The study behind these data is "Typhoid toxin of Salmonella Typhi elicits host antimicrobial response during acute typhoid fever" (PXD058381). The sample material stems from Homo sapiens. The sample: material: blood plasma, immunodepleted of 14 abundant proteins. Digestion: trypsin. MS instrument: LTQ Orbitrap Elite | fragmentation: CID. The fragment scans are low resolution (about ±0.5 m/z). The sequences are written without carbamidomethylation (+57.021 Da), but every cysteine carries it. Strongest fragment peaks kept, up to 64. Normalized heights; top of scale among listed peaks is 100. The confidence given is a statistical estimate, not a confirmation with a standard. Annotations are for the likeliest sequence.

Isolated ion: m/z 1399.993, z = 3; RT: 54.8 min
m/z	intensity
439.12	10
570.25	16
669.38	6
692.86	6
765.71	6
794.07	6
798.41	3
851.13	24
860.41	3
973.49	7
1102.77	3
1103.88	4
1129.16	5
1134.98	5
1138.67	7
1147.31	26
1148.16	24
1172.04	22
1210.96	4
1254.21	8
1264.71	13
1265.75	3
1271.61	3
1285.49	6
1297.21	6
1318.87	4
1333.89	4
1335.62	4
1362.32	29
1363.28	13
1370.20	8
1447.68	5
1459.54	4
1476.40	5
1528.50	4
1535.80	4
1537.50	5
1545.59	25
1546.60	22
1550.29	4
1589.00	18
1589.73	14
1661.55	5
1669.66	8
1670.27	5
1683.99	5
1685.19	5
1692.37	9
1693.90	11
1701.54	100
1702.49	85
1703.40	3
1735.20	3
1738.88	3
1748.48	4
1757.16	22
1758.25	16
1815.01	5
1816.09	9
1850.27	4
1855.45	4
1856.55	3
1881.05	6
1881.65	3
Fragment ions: 860.41 (y6); 973.49 (y7); 1264.71 (y9); 794.07 (y12++); 851.13 (y13++); 1816.09 (y14); 1147.31 (y18++); 1318.87 (y21++); 1362.32 (y22++); 1545.59 (y26++); 1589.00 (y27++); 1701.54 (y29++); 1815.01 (y31++); 439.12 (b4); 570.25 (b5); 669.38 (b6); 1669.66 (b30++); 1692.37 (y29-H2O++); 1757.16 (y30-NH3++); 1265.75 (y9 iso1)
Best match: [Gln->pyro-Glu]-QAQQMVQPQSPVAVSQSKPGCYDNGKHYQINQQWER
Certainty: high
Chemical formula: C180H273N55O58S2; Intensity explained: 48%; Backbone bonds with an ion: 15 of 35; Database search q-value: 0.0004; Protein match: Fibronectin (FN1, P02751); Taxon: Homo sapiens; Precursor neutral mass: 4196.957 Da